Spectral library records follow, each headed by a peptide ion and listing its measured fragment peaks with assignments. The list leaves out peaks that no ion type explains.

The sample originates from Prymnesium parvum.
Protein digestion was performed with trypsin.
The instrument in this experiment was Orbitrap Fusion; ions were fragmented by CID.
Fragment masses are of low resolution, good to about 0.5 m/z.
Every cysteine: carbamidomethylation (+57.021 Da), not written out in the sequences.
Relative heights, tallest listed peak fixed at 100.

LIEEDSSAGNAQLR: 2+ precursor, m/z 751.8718
288.28;18 "y2"
356.17;8 "b3"
416.23;20 "y3"
457.18;4 "a4"
485.37;6 "b4"
487.31;31 "y4"
600.36;12 "b5"
601.25;20 "y5"
638.85;17 "y12^2+"
658.38;100 "y6"
659.38;22 "y6 M+1"
669.36;5 "b6-H2O"
729.49;36 "y7"
730.45;16 "y7 M+1"
742.79;17 "precursor-H2O^2+"
774.35;8 "b7"
816.40;14 "y8"
845.38;30 "b8"
902.39;13 "b9"
903.42;27 "y9"
1016.39;13 "b10"
1018.53;19 "y10"
1019.56;10 "y10 M+1"
1087.48;18 "b11"
1147.51;12 "y11"
1215.47;8 "b12"
1276.53;23 "y12"
1328.63;15 "b13"
Conf.: very high, 99%